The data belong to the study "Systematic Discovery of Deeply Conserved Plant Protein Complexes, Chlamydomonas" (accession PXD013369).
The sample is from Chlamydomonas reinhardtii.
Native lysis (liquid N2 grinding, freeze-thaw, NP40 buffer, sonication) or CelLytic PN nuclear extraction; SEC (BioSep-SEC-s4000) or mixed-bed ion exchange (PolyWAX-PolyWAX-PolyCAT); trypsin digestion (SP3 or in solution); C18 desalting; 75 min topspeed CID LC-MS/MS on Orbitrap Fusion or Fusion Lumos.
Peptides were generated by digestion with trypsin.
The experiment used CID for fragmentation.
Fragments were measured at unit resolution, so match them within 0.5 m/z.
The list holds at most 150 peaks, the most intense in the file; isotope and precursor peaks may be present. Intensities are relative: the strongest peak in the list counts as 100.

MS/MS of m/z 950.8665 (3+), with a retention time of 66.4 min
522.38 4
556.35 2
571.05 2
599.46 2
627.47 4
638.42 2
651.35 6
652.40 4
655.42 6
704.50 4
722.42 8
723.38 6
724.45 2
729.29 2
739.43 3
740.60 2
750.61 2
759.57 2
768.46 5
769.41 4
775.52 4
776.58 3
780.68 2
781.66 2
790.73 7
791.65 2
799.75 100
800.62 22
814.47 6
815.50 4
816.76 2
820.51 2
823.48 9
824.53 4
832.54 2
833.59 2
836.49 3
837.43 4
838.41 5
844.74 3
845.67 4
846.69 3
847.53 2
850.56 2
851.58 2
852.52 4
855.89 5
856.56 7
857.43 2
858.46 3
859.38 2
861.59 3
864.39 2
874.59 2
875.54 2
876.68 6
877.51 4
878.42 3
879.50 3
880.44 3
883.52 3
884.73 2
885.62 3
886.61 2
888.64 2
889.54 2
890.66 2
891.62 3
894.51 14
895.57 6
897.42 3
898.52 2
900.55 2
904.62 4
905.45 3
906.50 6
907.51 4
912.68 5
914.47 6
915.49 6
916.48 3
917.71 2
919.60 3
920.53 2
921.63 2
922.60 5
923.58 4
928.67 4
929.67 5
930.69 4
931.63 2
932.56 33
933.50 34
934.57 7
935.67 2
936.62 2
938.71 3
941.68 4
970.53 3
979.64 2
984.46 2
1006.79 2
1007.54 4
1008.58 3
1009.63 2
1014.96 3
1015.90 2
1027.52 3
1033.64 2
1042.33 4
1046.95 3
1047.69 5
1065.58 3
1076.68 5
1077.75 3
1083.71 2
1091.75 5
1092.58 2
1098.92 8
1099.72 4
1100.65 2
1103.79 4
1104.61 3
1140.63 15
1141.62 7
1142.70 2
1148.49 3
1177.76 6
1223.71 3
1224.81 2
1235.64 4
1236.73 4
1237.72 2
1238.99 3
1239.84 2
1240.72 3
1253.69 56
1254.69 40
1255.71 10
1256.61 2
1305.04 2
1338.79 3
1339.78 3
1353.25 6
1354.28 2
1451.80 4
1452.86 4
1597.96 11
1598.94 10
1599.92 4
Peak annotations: 522.38 is y4 | 651.35 is y5 | 722.42 is y6 | 823.48 is y7 | 894.51 is y8 | 1007.54 is y9 | 1177.76 is y11 | 1597.96 is y15 | 799.75 is y15++ | 556.35 is b5 | 655.42 is b6 | 768.46 is b7 | 883.52 is b8 | 970.53 is b9 | 1027.52 is b10 | 1140.63 is b11 | 1253.69 is b12 | 824.53 is y7 13C | 895.57 is y8 13C | 1008.58 is y9 13C | 1141.62 is b11 13C | 1254.69 is b12 13C | 1598.94 is y15 13C
Suggested sequence: DQIQAVIDSGLIPPLIGLLATAEFDIK
Reliability: 99%
Close rivals: n/a
Bond coverage: 15 of 26
Protein's organism: Chlamydomonas reinhardtii
Precursor neutral mass: 2849.578 Da